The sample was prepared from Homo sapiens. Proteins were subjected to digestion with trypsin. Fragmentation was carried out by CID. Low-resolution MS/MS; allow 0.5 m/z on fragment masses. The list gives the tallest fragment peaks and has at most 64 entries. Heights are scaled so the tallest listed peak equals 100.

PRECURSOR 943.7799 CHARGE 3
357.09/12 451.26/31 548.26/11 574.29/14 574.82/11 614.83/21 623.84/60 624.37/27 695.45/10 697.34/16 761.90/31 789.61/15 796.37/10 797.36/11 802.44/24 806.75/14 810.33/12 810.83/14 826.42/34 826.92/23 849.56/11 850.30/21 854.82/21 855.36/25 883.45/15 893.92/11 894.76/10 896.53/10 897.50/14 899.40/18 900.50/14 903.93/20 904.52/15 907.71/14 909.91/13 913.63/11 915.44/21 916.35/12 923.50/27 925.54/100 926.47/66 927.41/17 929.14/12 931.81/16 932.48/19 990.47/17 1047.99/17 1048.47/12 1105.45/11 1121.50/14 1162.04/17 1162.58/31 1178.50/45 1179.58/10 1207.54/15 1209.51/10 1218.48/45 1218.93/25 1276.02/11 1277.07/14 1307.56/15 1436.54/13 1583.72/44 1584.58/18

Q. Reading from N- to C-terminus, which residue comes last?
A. Leucine or isoleucine, written L/I.

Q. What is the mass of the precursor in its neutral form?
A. Neutral mass: 2828.318 Da; formula: (m/z − 1.00728) × 3.

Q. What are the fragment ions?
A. y7 = 850.30; y10 = 1121.50; y11 = 1178.50; y12 = 1307.56; y13 = 1436.54; y14 = 1583.72; b2 = 548.26; b5 = 789.61; b6 = 904.52; b9(2+) = 574.29; b10(2+) = 623.84; b11(2+) = 697.34; b12(2+) = 761.90; b13(2+) = 826.42; b14(2+) = 855.36; b15(2+) = 883.45; b17(2+) = 990.47; b18(2+) = 1047.99; b19(2+) = 1105.45; b20(2+) = 1162.04; b21(2+) = 1218.48; b22(2+) = 1276.02; y11 isotope = 1179.58; y14 isotope = 1584.58

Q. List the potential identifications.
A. DK[+304.2071]PSGDTAAVFEEGGDVDDLLDM[+15.9949]I
How sure: 95%

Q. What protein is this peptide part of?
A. X-ray repair cross-complementing protein 5 (XRCC5, P13010), residues 709 to 732.

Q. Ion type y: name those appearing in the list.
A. y7, y10, y11, y12, y13 and y14.

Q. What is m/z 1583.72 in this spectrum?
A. m/z 1583.72 represents y14, namely the last 14 residues (FEEGGDVDDLLDMI), charge 1+.